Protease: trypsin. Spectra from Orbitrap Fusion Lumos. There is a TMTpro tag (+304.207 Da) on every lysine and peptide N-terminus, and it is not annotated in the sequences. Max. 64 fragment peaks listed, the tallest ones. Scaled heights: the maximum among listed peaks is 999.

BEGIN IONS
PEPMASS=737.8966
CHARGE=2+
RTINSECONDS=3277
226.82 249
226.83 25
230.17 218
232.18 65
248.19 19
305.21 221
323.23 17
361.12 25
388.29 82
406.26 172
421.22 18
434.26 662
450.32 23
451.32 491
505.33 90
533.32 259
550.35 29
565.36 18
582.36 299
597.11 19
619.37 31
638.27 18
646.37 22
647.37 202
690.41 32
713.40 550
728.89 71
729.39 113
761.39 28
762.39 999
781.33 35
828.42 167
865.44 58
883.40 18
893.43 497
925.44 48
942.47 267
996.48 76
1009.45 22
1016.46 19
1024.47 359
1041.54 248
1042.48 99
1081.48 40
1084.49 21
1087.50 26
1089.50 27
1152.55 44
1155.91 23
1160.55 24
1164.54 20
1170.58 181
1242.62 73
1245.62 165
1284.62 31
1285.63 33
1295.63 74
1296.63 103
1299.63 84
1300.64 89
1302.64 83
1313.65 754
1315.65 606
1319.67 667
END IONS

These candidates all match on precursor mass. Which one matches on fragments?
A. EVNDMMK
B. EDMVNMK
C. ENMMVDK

Selected: A, EVNDMMK. In terms of matched b and y ions, the counts are 12 for A, 6 for B and 4 for C.

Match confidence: confident
Interpreted peaks: {"y(1)": 451.32, "y(2)": 582.36, "y(3)": 713.40, "y(4)": 828.42, "y(5)": 942.47, "y(6)": 1041.54, "b(1)": 434.26, "b(2)": 533.32, "b(3)": 647.37, "b(4)": 762.39, "b(5)": 893.43, "b(6)": 1024.47, "y(5)-NH3": 925.44, "a(1)": 406.26, "a(2)": 505.33, "a(3)": 619.37, "a(5)": 865.44, "a(6)": 996.48, "precursor-H2O^2": 728.89, "precursor-NH3^2": 729.39, "int(NDM)": 361.12, "tag ion": 305.21}